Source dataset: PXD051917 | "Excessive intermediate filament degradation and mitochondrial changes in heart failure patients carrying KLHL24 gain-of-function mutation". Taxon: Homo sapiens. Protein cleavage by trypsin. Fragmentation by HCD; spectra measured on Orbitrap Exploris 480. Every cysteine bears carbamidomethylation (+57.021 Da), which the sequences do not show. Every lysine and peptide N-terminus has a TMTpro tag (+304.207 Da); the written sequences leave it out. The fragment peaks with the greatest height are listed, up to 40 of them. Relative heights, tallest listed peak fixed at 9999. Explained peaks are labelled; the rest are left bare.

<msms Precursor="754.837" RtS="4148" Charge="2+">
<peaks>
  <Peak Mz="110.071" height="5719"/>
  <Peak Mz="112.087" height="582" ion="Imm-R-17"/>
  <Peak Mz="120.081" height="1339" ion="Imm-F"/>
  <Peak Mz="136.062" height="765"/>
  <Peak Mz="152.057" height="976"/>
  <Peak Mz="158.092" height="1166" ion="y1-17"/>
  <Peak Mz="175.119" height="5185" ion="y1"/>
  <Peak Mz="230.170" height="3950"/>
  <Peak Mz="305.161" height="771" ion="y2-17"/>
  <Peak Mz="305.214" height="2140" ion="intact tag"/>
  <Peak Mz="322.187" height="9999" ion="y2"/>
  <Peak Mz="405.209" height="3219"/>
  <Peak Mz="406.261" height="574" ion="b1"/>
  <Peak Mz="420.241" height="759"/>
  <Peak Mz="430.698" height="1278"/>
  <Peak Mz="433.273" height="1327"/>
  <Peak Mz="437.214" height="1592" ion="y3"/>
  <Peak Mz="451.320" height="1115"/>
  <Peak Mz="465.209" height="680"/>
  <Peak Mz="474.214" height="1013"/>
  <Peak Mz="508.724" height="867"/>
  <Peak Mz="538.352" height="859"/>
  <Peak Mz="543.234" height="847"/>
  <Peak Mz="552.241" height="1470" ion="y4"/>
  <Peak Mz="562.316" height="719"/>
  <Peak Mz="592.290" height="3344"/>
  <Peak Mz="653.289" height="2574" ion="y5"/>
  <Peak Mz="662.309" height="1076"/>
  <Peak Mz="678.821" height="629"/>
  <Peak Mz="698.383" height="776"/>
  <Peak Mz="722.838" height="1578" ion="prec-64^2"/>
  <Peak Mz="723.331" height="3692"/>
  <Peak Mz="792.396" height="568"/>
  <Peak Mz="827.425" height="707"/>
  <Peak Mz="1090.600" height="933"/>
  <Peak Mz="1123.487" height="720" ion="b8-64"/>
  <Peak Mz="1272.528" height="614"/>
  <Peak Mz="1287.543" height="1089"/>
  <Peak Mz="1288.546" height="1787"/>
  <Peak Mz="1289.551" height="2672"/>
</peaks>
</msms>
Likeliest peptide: TGM[Oxidation]MDTDDFR [65%]; or TGMM[Oxidation]DTDDFR [35%]
Measured neutral mass: 1507.659 Da